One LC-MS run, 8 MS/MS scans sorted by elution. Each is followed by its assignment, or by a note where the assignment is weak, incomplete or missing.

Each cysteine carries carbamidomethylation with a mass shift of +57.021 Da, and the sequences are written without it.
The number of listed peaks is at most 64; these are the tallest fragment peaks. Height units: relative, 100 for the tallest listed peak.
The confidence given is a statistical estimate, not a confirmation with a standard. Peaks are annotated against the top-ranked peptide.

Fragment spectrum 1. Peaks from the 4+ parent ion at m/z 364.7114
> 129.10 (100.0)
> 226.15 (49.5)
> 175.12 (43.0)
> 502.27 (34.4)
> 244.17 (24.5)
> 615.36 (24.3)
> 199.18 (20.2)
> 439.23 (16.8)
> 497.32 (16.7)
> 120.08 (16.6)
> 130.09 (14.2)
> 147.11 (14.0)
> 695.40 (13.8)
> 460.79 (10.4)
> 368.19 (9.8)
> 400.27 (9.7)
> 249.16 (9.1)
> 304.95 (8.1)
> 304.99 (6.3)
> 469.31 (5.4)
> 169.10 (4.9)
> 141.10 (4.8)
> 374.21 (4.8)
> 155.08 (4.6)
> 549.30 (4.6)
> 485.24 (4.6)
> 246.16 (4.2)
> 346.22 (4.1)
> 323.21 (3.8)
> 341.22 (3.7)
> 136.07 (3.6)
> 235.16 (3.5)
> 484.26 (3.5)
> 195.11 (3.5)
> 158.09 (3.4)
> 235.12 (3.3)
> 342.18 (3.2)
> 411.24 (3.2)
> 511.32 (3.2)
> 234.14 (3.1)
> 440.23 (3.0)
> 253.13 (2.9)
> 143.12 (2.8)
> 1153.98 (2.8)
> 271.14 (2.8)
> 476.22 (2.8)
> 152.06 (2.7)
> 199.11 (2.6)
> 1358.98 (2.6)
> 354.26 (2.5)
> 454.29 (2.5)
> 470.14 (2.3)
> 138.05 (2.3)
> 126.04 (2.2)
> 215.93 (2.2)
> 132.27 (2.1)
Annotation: no ion series assigned
Proposed peptide: none found
Neutral mass: 1454.816 Da

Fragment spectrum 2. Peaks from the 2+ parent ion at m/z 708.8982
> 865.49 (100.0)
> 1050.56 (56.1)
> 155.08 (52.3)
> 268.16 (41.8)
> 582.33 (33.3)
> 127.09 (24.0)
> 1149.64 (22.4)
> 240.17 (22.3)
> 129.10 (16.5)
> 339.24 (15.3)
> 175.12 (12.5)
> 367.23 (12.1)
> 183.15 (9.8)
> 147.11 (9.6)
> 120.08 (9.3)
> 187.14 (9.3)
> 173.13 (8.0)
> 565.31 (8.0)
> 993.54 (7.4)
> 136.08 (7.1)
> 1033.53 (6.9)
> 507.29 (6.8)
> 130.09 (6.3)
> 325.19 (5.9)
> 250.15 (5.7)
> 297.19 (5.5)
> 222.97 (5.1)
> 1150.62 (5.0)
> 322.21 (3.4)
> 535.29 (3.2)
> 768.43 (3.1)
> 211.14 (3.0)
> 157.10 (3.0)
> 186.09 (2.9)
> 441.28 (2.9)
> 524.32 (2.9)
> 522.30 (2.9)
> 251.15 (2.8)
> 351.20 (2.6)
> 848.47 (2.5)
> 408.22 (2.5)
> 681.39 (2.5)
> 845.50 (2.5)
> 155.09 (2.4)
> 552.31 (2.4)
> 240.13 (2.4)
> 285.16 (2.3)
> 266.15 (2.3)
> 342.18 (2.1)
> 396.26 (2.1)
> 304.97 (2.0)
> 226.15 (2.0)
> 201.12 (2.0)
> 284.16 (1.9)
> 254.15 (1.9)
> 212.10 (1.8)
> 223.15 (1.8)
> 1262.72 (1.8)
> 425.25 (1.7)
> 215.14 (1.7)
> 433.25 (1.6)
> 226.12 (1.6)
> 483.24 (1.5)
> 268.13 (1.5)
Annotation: y1 at 147.11, y12 at 1149.64, y13 at 1262.72, b2 at 155.08, b3 at 268.16, b4 at 325.19, y1-18 at 129.10, y1-17 at 130.09, b3-18 at 250.15, a2 at 127.09, a3 at 240.17, a4 at 297.19, int. GLN at 285.16, int. GLNG at 342.18, int. PGLNGL at 552.31
Proposed peptide: GPLGSPGLNGLHGLK
Match probability: 25%
Neutral mass: 1415.782 Da

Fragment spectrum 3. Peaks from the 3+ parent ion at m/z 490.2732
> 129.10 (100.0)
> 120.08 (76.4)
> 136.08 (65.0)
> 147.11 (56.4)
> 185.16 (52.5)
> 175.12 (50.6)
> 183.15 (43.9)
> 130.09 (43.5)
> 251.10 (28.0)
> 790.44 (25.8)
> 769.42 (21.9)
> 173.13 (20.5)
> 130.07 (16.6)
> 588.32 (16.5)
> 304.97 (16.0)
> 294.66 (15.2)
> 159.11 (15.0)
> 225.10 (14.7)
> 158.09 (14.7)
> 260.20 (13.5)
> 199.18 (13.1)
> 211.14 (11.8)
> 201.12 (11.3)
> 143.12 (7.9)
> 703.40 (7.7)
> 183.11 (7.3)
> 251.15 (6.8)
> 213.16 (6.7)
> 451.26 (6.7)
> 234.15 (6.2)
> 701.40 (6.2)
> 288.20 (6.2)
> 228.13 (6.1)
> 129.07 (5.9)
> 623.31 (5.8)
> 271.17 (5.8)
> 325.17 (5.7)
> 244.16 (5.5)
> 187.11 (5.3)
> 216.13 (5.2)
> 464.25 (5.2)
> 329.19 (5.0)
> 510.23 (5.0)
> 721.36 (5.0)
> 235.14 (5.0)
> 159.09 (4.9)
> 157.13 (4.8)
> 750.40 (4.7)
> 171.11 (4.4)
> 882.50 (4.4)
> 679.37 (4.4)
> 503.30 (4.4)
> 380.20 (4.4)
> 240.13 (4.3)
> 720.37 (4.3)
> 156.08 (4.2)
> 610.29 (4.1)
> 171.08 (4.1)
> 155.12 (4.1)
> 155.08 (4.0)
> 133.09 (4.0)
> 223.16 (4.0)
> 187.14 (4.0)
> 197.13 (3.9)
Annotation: y1 at 175.12, y2 at 288.20, y4 at 503.30, y6 at 703.40, y7 at 790.44, y8^2 at 464.25, b2 at 213.16, b6 at 679.37, y1-17 at 158.09, y2-17 at 271.17, a2 at 185.16
Proposed peptide: IVLSEHSSLTNLR
Match probability: 95%
Elemental formula: C63H109N19O21
Share of listed intensity explained: 19%
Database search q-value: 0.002
Organism: Mus musculus
Neutral mass: 1467.798 Da

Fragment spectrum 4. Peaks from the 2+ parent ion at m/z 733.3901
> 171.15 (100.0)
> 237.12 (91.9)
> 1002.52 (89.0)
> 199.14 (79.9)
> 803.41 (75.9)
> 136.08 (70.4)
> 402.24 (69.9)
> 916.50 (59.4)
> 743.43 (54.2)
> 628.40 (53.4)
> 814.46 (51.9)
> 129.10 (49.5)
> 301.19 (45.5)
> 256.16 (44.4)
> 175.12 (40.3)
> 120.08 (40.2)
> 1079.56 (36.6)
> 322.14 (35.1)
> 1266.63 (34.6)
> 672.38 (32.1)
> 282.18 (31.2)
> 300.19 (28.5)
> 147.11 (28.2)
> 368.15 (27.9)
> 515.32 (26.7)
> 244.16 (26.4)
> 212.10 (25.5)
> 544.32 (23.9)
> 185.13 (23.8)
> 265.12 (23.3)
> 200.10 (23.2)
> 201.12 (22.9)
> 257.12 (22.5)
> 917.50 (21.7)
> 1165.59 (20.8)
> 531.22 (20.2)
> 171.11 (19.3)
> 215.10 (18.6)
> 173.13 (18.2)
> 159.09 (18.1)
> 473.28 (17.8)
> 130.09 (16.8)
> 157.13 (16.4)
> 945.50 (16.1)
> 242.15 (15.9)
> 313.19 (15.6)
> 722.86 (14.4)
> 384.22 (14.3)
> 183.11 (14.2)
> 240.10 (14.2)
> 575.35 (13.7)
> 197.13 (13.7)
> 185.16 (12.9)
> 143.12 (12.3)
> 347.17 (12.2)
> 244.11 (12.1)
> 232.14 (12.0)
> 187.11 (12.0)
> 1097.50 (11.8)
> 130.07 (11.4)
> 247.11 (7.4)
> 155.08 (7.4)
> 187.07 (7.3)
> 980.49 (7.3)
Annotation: y1 at 175.12, y8 at 1002.52, y9 at 1165.59, y10 at 1266.63, b3 at 301.19, b2-17 at 183.11, immonium Y at 136.08
Proposed peptide: KATYDIEVNTRR
Match probability: 45%
Neutral mass: 1464.766 Da
Likely co-fragmented peptide: EGAQYLMQAAGLGR, charge 2, m/z 732.86; its peaks: b2 at 187.07, y2 at 232.14, y5 at 473.28, y7 at 672.38, y8 at 803.41, y10 at 1079.56

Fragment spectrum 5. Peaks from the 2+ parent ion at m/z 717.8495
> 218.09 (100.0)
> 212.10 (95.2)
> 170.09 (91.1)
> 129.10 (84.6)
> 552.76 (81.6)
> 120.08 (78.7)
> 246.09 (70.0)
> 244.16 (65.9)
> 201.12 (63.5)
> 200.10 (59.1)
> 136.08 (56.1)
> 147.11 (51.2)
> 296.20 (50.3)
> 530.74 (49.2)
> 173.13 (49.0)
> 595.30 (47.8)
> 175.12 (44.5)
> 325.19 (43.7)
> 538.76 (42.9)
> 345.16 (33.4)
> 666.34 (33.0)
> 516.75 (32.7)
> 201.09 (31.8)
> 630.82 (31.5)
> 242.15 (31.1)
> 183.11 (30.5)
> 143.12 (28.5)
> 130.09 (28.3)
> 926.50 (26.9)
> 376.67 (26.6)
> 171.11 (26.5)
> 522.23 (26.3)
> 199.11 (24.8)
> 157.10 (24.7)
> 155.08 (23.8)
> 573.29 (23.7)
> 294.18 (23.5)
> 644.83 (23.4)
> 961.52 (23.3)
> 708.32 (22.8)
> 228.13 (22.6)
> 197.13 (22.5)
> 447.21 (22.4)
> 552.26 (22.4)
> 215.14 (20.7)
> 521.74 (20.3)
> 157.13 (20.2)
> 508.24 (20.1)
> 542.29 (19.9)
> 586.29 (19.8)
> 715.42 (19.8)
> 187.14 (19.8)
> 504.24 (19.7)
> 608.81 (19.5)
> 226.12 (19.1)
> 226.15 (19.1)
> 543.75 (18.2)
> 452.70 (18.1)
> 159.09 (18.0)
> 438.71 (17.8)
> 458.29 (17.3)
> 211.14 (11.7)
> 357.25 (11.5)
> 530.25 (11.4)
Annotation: no ion series assigned
Proposed peptide: not identified
Neutral mass: 1433.684 Da

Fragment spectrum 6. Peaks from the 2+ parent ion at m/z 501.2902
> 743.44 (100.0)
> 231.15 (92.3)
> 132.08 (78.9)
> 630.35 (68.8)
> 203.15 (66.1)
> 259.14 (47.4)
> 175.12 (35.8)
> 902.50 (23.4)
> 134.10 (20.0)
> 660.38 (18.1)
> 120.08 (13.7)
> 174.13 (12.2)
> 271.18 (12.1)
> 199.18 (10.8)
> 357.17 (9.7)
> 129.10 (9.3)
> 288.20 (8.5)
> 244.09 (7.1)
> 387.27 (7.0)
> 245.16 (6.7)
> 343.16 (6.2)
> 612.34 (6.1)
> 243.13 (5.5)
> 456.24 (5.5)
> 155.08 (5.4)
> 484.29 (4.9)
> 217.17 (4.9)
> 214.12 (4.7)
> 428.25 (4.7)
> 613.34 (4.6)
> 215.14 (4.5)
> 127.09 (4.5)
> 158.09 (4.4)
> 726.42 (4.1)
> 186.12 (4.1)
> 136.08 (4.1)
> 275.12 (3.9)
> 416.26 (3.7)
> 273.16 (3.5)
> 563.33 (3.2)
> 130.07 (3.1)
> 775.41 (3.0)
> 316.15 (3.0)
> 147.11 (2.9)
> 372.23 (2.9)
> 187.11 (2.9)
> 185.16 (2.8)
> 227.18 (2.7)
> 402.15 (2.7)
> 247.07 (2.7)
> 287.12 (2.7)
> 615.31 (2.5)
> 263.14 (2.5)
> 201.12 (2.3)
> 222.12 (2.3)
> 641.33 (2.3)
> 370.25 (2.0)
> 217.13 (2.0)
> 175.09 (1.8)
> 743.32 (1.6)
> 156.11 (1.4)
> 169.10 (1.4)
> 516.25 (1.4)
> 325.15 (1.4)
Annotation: y1 at 175.12, y2 at 288.20, y3 at 387.27, y5 at 660.38, y6 at 775.41, b2 at 227.18, b5 at 615.31, y1-17 at 158.09, y2-17 at 271.18, y3-17 at 370.25, a2 at 199.18
Proposed peptide: LLDLCVIR
Match probability: 70%
Neutral mass: 1000.566 Da

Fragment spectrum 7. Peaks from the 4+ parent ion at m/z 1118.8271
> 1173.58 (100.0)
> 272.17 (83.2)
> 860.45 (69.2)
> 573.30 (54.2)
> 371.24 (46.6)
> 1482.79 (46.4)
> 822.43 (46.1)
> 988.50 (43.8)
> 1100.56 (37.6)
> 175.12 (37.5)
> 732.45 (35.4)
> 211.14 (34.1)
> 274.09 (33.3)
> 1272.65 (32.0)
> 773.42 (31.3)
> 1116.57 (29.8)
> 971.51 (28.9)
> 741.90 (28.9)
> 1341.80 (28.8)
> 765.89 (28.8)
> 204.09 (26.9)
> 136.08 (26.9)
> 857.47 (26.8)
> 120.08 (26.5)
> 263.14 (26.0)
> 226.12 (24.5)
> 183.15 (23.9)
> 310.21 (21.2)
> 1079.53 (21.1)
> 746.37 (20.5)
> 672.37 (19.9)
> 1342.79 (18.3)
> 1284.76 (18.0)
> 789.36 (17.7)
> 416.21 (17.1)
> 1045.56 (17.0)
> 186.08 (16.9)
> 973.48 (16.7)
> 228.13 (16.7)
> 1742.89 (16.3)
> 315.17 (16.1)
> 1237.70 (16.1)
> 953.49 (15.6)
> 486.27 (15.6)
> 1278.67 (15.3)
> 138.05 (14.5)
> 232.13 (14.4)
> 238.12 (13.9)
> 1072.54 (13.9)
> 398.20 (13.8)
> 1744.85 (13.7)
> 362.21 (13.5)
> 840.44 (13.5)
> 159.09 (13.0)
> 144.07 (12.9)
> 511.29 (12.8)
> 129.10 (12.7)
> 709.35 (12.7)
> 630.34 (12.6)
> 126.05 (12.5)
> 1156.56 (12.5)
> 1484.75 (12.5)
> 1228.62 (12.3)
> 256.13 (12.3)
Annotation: no ion series assigned
Proposed peptide: none found
Neutral mass: 4471.279 Da

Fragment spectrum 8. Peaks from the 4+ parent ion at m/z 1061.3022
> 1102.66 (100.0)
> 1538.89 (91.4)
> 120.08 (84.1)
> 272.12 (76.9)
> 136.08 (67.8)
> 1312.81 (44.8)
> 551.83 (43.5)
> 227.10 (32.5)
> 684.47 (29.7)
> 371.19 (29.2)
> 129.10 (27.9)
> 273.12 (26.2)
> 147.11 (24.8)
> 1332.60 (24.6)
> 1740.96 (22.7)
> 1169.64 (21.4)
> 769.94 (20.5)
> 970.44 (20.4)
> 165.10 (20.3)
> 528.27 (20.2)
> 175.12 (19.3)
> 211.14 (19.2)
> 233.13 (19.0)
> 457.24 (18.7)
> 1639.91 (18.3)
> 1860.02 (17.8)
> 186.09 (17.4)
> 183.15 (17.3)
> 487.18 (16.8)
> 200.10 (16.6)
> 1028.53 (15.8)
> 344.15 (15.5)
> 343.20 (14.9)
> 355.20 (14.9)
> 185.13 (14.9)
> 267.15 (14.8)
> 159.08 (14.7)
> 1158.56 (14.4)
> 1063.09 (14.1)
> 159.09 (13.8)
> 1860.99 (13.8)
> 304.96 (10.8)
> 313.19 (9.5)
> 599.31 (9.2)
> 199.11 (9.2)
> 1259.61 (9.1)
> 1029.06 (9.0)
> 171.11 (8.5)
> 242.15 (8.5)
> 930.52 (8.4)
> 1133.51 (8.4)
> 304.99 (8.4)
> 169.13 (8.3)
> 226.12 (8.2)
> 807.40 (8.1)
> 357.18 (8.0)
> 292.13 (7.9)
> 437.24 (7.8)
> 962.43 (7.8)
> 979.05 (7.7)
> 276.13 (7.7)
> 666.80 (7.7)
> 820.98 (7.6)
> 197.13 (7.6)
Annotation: no ion series assigned
Proposed peptide: unknown
Neutral mass: 4241.180 Da

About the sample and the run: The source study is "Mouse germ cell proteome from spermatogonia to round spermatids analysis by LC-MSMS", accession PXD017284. The sample was obtained from Mus musculus. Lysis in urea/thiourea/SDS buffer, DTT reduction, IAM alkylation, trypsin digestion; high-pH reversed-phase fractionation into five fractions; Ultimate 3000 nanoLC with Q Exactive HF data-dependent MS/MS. Recorded for this sample: material: male germ cells; fraction: fraction 4. Digestion protease: trypsin. Acquisition: HCD on Q Exactive HF.